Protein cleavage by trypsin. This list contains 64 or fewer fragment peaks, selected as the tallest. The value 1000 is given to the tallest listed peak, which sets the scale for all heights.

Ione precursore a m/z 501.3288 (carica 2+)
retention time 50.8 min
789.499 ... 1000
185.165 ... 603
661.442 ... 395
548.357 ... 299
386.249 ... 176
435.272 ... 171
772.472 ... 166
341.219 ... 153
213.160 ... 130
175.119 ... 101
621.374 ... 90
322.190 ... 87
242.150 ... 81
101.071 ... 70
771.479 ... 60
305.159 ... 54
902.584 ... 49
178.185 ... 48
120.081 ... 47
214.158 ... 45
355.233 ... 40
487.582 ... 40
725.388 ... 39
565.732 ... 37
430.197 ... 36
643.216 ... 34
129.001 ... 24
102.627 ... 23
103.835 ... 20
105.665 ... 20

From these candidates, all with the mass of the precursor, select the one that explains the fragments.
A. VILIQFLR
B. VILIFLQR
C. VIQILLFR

Option C: VIQILLFR.

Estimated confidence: 0.99
Annotation:
m/z 175.119: y1
m/z 322.190: y2
m/z 435.272: y3
m/z 548.357: y4
m/z 661.442: y5
m/z 789.499: y6
m/z 902.584: y7
m/z 213.160: b2
m/z 341.219: b3
m/z 305.159: y2-NH3
m/z 772.472: y6-NH3
m/z 185.165: a2
m/z 242.150: internal-IQ
m/z 355.233: internal-IQI
m/z 101.071: Imm-Q
m/z 120.081: Imm-F